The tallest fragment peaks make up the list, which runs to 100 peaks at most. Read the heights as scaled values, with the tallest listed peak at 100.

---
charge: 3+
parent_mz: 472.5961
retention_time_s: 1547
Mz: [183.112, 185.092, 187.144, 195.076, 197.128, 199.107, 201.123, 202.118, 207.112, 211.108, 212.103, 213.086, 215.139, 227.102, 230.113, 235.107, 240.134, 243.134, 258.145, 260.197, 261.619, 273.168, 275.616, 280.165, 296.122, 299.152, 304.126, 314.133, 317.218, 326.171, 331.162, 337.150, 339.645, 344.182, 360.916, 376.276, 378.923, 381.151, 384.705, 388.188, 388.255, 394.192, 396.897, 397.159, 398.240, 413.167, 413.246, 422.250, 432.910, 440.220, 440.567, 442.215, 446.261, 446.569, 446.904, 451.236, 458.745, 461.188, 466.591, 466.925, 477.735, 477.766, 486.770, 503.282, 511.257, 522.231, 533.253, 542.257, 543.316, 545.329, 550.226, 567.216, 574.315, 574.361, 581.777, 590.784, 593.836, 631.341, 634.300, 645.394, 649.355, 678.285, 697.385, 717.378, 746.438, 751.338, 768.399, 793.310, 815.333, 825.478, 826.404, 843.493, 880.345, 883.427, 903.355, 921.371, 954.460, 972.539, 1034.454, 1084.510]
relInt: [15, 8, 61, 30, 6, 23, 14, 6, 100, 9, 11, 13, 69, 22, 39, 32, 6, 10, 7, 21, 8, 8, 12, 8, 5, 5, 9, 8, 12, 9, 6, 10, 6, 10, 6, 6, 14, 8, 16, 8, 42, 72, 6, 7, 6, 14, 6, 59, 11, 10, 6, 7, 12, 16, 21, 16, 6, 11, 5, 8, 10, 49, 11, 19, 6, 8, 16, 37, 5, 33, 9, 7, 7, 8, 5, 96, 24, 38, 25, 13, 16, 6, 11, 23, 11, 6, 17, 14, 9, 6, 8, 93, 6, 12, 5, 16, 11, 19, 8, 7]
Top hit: TQTLEPTAKGIEK
Conf.: very high
Close rivals: none found
PTMs: none; Calculated monoisotopic mass: 1414.7668 Da; Precursor error: -0.2 ppm; Explained intensity: 26%; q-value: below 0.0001; Protein: ATP synthase subunit 5, mitochondrial (CTHT_0005850, G0RY90); Species: Chaetomium thermophilum; Neutral mass: 1414.766 Da
Fragment assignments:
a2 202.118
b2-H2O 212.103
b2-NH3 213.086
b2 230.113
y2-H2O 258.145
b3-NH3 314.133
int TLE-H2O 326.171
b3 331.162
int TLE 344.182
int PTAK 398.240
y8-H2O++ 413.246
y8++ 422.250
y4 446.261
precursor-H2O+++ 466.591
precursor-NH3+++ 466.925
y9-H2O++ 477.766
y9++ 486.770
y10++ 543.316
y5 574.361
y11++ 593.836
y6 645.394
y12-NH3++ 649.355
y7 746.438
y8-H2O 825.478
y8 843.493
y9 972.539

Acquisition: Derived from Thermochaetoides thermophila. Digestion of the proteins employed trypsin. Recorded with HCD fragmentation (instrument: Orbitrap Fusion Lumos).